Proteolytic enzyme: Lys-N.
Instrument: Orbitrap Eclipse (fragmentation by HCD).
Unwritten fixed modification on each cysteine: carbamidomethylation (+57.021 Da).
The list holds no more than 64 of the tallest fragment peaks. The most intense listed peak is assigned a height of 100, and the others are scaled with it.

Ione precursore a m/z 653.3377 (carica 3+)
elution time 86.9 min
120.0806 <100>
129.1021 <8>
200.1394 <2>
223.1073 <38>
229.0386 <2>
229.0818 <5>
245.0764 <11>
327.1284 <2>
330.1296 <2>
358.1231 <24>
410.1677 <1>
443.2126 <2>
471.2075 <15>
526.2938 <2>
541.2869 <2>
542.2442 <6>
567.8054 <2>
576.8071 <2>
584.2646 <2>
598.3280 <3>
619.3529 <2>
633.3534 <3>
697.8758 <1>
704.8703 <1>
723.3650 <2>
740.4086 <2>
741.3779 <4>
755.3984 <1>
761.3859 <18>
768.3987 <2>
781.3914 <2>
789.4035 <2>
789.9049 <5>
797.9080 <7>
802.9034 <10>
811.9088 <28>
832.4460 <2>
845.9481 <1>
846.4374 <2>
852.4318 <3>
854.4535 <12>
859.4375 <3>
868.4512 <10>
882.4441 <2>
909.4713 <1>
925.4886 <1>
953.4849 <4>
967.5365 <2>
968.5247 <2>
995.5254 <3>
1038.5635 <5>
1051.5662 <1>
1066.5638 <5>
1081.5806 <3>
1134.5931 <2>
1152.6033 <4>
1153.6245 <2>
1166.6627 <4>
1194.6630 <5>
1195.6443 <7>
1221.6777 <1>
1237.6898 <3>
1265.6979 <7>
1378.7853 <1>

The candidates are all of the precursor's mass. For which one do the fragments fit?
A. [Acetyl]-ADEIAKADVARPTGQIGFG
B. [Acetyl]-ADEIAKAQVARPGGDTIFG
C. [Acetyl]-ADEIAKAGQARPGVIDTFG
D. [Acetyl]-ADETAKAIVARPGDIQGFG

Answer: B
The counts of b and y ions that match are 7 for A, 11 for B, 7 for C and 6 for D.

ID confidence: 99%
Labelled peaks: 223.1073 (y2), 229.0818 (b2), 358.1231 (b3), 471.2075 (b4), 542.2442 (b5), 741.3779 (b7), 1195.6443 (b11), 598.3280 (b11^2+), 761.3859 (b15^2+), 811.9088 (b16^2+), 868.4512 (b17^2+), 723.3650 (b7-H2O), 802.9034 (b16-H2O^2+), 330.1296 (a3), 443.2126 (a4), 200.1394 (AK internal), 245.0764 (DE internal), 327.1284 (PGGD internal), 120.0806 (Imm-F)